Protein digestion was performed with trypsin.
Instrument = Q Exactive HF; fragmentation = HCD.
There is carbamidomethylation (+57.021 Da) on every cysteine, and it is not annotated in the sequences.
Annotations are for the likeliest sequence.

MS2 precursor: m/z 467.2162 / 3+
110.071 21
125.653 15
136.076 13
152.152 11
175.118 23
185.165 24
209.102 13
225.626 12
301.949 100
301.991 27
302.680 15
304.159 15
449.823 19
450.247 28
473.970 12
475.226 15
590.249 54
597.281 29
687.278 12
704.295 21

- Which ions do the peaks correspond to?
  y1 +R 175.118
y2 +E 304.159
y4 +NG 475.226
y5 +D 590.249
y6 +N 704.295
b2 +AH 209.102
b4 +IQ 450.247
b4²⁺ 225.626
b5 +M[Oxidation] 597.281
y6-NH3 687.278
H immonium 110.071

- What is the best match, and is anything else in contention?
  - AHIQM[Oxidation]VNDNGER (prob. 0.99)